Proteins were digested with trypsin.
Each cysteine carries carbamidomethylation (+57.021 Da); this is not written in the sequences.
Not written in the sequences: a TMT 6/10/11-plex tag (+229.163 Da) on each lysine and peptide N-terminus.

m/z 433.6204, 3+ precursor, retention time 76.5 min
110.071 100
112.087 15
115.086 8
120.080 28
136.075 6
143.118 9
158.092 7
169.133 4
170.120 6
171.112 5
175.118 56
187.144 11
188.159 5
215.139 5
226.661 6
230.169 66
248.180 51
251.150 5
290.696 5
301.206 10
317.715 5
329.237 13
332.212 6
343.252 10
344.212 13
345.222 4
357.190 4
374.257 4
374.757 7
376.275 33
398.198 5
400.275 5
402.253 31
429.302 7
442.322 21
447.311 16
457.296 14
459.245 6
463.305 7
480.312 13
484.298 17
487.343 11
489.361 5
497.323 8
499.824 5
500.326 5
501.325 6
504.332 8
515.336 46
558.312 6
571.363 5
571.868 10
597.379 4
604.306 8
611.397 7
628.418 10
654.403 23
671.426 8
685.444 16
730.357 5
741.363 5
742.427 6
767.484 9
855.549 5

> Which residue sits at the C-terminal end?
R, that is, arginine.

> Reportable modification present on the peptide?
None to report.

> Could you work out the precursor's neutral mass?
1297.839 Da. Working: subtract the proton mass 1.00728 from the m/z, then multiply by 3.

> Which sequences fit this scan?
ATLLGLGLRR - firm

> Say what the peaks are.
* 230.169 = intact tag
* 175.118 = y1
* 515.336 = b3
* 402.253 = b2
* 654.403 = y6-NH3
* 484.298 = y4-NH3
* 685.444 = b5
* 112.087 = immonium R-NH3
* 487.343 = a3
* 628.418 = b4
* 301.206 = b1
* 767.484 = y7-NH3
* 497.323 = b3-H2O
* 671.426 = y6
* 158.092 = y1-NH3
* 501.325 = y4
* 500.326 = y9^2 isotope
* 855.549 = b7
* 499.824 = y9^2
* 374.257 = a2
* 597.379 = y5-NH3

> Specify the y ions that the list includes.
y1, y4, y6 and y9.

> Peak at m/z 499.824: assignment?
The identity of the m/z 499.824 peak is y9^2: the last 9 residues (TLLGLGLRR), charge 2+.

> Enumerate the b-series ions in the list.
b1, b2, b3, b4, b5 and b7.